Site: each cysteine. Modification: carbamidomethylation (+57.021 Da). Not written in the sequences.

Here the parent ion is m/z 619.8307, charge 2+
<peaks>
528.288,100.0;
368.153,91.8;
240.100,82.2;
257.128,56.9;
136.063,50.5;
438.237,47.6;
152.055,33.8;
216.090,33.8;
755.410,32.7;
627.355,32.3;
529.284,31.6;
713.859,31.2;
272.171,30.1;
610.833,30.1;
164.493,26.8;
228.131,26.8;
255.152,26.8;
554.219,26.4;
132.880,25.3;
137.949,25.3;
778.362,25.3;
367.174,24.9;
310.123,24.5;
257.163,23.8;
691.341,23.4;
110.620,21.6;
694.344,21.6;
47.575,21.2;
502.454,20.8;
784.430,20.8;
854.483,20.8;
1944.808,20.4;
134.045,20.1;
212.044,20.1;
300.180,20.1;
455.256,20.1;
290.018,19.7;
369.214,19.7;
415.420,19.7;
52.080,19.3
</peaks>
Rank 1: QQQVQVQQPR
Estimated probability: 99%
Molecular formula: C51H87N19O17
Calculated monoisotopic mass: 1237.6527 Da
Share of listed intensity explained: 39%
Bond coverage: 5 of 9
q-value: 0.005
Observed mass: 1237.647 Da
Residues whose order the peaks leave open: P9-R10
Peak labels: int. QV = 228.131 | b2-NH3 = 240.100 | y2 = 272.171 | b3-H2O = 367.174 | b3-NH3 = 368.153 | y4 = 528.288 | prec-H2O^2 = 610.833 | y5 = 627.355 | b6-NH3 = 694.344 | y6 = 755.410 | y7 = 854.483

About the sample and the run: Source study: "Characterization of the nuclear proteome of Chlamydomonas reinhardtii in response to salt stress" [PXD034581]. The biological material was derived from Chlamydomonas reinhardtii. The sample: strain: CC-503 cw92 mt+; material: cells; extract: nuclear proteins; medium: TAP medium; time: 24 h. The digestion used trypsin. Run on maXis.